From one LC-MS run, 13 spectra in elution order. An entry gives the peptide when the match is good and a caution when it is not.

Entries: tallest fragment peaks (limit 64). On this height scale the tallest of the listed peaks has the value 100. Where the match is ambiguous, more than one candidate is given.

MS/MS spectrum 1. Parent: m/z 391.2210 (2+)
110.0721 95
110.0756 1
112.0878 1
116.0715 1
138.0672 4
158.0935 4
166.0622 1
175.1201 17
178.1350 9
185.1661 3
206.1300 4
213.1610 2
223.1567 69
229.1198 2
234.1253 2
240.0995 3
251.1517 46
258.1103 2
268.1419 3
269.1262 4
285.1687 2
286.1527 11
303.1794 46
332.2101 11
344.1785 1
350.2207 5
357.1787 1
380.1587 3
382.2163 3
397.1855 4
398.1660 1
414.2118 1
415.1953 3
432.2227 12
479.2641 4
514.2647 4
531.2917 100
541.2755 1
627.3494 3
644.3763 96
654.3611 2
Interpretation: unknown

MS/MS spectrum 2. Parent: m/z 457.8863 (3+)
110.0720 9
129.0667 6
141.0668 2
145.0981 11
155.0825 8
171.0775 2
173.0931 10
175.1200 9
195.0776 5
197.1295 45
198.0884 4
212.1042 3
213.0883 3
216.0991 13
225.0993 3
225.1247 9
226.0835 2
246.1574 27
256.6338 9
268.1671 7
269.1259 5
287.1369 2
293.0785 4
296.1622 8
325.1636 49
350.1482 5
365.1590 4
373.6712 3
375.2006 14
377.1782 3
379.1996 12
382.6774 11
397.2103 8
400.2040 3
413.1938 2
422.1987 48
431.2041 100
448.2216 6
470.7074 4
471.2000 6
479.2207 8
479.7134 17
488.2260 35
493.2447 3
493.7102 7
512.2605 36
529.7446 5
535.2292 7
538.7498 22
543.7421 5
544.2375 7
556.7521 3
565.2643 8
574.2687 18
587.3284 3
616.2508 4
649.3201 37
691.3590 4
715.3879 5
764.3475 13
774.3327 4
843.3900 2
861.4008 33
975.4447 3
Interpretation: no peptide assigned

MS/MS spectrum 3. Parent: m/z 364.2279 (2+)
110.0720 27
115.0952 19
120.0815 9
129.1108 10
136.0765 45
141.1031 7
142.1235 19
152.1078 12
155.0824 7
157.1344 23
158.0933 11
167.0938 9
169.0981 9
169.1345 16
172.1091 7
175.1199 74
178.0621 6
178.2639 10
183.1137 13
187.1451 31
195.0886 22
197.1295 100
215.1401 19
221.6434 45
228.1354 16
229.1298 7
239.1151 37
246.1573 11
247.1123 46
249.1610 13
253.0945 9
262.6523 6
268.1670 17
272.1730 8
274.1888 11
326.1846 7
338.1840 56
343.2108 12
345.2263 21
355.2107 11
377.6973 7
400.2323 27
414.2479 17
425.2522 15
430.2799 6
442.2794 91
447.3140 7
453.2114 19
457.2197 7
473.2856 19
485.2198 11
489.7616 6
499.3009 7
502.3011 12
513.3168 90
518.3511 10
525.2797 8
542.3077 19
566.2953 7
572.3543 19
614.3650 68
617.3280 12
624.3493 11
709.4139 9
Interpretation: LTAPVAR, 98%
Molecular formula: C32H58N10O9
Share of listed intensity explained: 46%
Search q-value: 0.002
Source protein: Hypothetical conserved protein (RHE_CH02426, Q2K7I2)
Species: Rhizobium etli
Stretches of unproven order: none
Ions assigned:
internal-AP-CO: 141.10
y1-NH3: 158.09
internal-AP: 169.10
y1: 175.12
a2: 187.15
b2-H2O: 197.13
b2: 215.14
y4 2+: 221.64
y2-NH3: 229.13
y2: 246.16
b3-H2O: 268.17
y3: 345.23
y4-NH3: 425.25
y4: 442.28
y5: 513.32
y6: 614.37

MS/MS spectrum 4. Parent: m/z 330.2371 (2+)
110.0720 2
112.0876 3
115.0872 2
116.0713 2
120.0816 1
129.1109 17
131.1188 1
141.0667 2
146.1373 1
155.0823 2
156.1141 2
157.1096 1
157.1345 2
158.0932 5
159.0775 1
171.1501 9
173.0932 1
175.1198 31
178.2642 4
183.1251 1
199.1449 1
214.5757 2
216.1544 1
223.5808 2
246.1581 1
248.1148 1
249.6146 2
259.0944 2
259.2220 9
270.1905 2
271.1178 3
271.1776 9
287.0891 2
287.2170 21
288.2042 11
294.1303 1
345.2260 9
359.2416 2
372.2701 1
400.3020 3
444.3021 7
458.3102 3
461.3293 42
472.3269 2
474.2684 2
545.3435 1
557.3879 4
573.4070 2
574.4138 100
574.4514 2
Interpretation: unknown

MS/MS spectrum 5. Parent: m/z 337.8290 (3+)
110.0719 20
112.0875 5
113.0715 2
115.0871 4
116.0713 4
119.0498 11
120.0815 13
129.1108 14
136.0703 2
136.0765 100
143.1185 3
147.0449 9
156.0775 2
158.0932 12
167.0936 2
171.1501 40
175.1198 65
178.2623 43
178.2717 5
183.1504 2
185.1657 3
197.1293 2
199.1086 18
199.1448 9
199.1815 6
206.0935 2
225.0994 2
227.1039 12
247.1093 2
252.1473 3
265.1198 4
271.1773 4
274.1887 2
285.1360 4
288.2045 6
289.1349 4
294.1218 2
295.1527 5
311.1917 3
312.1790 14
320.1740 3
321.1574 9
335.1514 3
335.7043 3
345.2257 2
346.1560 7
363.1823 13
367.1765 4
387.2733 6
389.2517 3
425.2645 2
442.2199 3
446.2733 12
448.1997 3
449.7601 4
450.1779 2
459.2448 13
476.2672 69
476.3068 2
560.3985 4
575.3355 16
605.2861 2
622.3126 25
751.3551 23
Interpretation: YPEYFHR, 95%
Molecular formula: C49H62N12O12
Share of listed intensity explained: 49%
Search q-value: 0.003
Source protein: Probable phosphonate ABC transporter, permease protein (RHE_CH00157, Q2KDV4)
Species: Rhizobium etli
Stretches of unproven order: Y1-P2
Ions assigned:
imm(H): 110.07
imm(R-NH3): 112.09
imm(F): 120.08
imm(Y): 136.08
y1-NH3: 158.09
y1: 175.12
internal-PE-CO: 199.11
internal-PE: 227.10
internal-FH: 285.14
y2-NH3: 295.15
y2: 312.18
y5-H2O 2+: 367.18
y3-NH3: 442.22
internal-YFH: 448.20
y3: 459.24
y4-NH3: 605.29
y4: 622.31
y5: 751.36

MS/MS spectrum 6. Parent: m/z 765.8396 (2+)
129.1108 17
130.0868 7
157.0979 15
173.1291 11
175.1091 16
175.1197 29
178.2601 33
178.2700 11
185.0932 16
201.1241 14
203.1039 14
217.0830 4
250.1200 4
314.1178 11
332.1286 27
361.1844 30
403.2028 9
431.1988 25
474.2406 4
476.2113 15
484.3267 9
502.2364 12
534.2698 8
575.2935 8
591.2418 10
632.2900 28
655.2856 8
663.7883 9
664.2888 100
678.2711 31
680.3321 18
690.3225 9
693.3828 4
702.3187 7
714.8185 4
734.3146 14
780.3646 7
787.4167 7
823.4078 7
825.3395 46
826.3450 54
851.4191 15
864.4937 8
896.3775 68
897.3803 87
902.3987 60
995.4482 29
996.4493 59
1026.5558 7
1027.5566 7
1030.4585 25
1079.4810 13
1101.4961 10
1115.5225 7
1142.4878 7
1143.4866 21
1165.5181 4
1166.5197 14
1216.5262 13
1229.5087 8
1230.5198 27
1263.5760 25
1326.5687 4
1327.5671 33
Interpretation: unidentified

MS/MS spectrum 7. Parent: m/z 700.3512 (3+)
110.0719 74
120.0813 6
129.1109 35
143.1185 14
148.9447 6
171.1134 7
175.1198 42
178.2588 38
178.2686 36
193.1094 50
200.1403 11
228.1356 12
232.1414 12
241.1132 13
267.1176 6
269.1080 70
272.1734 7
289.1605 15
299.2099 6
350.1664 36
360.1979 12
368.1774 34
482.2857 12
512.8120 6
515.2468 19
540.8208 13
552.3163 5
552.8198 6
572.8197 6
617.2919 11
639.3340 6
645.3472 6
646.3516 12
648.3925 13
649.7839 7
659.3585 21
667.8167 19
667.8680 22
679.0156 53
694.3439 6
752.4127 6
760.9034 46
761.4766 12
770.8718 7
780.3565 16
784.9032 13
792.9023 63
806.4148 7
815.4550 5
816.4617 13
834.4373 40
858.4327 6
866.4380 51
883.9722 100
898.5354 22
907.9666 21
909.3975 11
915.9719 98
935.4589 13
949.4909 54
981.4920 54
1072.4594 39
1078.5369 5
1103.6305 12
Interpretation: HMVFPNNDRPGIM(+15.99)LASAGR, 90%
Molecular formula: C89H143N29O26S2
Share of listed intensity explained: 61%
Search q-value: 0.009
Source protein: Sarcosine oxidase alpha subunit protein (soxAch, Q2K480)
Species: Rhizobium etli
Stretches of unproven order: P5-D8, R9-A17
Ions assigned:
imm(H): 110.07
imm(F): 120.08
internal-GI-CO: 143.12
internal-GI: 171.11
y1: 175.12
y2: 232.14
a2: 241.11
b2: 269.11
b3-H2O: 350.17
b3: 368.18
b4: 515.25
y11-CH4SO 2+: 540.82
y11 2+: 572.82
precursor-CH4SO 3+: 679.02
precursor-H2O 3+: 694.34
y15-CH4SO 2+: 760.90
y15 2+: 792.90
y16-CH4SO 2+: 834.44
y16 2+: 866.44
y17-CH4SO 2+: 883.97
y17 2+: 915.97
y18-CH4SO 2+: 949.49
y18 2+: 981.49

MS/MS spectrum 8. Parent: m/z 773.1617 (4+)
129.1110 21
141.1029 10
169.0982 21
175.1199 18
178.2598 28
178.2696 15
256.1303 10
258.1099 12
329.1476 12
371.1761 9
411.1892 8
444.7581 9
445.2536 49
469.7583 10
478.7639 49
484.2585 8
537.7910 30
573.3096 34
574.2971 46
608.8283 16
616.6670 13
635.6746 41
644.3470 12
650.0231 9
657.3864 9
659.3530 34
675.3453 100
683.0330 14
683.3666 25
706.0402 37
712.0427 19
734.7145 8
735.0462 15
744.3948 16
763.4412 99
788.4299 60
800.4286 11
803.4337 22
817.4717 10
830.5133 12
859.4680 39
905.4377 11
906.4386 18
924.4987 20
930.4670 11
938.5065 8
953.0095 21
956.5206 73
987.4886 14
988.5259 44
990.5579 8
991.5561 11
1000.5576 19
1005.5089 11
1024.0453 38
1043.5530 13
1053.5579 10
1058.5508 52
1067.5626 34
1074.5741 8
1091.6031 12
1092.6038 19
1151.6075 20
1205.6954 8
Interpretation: no reliable match

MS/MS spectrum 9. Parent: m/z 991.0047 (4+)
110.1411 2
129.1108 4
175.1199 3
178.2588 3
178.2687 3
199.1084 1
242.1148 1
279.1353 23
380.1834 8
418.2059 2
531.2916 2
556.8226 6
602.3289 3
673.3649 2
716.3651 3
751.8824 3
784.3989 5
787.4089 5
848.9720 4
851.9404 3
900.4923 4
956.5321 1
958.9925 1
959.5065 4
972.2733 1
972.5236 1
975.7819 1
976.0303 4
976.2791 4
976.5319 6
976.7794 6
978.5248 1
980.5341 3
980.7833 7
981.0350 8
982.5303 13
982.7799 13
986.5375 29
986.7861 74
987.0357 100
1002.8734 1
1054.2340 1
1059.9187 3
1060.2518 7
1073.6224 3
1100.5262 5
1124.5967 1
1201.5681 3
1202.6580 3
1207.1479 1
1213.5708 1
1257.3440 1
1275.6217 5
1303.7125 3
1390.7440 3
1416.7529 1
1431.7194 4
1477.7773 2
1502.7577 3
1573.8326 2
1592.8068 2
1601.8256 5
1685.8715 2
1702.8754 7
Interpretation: unidentified

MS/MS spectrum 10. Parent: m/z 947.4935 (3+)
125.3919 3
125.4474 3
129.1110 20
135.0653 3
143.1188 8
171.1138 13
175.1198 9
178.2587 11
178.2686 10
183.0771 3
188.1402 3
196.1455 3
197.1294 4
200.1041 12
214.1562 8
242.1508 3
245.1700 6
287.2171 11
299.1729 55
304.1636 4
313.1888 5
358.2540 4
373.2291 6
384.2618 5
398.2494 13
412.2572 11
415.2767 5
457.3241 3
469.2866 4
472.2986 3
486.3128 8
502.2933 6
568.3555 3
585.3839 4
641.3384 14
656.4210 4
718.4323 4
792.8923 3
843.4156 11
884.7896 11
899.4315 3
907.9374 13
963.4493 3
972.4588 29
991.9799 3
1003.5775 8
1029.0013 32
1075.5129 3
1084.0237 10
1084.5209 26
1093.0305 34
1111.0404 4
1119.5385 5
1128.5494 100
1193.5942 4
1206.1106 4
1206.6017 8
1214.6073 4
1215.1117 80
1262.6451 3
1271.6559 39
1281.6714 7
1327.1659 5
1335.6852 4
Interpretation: unassigned

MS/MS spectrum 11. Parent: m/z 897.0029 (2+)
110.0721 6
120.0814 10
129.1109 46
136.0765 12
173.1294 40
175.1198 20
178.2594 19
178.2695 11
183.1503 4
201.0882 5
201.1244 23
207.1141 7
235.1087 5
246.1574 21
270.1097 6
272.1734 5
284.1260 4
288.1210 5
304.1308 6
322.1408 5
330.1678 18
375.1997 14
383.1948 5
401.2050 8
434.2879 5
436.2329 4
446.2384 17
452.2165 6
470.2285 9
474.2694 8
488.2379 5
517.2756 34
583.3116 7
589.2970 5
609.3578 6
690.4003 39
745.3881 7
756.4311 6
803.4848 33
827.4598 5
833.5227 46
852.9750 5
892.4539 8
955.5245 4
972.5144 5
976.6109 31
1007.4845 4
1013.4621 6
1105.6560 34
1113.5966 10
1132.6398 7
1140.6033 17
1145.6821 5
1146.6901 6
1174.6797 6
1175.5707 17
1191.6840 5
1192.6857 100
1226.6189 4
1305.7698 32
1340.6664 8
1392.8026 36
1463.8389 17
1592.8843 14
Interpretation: unknown

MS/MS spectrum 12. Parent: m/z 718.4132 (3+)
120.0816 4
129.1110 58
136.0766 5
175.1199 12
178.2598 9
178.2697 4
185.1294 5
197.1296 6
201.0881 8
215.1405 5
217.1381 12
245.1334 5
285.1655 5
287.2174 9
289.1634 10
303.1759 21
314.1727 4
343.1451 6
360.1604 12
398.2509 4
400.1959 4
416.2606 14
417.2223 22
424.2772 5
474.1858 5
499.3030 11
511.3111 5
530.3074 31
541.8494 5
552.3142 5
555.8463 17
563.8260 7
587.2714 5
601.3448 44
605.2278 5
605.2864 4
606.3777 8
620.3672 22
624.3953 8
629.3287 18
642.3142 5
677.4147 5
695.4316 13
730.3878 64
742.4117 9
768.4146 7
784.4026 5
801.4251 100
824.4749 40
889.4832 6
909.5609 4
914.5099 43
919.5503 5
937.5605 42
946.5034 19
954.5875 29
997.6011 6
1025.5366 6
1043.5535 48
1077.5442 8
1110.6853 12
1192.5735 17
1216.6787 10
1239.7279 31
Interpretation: none found
Some peaks fit a peptide that may have been co-isolated: MLDMGFIPDIER, 2+, precursor 718.85. Ions: y1 175.12, b2 245.13, b3 360.16, y5 629.33, y6 742.41, y7 889.48, y8 946.50, y9 1077.54, y10 1192.57

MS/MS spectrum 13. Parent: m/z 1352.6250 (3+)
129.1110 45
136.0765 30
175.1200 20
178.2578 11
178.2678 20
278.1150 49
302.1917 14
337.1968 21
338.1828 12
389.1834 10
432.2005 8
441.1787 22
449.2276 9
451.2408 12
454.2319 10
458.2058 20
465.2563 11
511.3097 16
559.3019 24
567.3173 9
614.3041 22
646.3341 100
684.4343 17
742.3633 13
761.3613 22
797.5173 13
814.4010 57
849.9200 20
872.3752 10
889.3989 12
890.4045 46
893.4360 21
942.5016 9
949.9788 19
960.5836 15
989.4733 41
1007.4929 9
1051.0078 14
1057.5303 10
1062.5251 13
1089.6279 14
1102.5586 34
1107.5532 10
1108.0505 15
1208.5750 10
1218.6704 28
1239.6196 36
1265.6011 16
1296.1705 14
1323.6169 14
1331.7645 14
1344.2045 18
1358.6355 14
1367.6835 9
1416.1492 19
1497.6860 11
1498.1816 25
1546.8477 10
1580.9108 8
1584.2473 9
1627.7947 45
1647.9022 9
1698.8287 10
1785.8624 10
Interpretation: unknown

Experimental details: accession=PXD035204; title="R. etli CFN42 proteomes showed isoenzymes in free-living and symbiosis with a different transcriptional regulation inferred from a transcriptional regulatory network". Species sampled: Rhizobium etli CFN 42. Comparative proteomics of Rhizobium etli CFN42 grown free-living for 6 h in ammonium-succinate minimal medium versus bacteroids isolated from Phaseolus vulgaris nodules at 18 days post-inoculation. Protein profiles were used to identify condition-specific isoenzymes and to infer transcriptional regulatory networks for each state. Protease for the digest: trypsin. The measurements used LTQ as the mass spectrometer and HCD for fragmentation.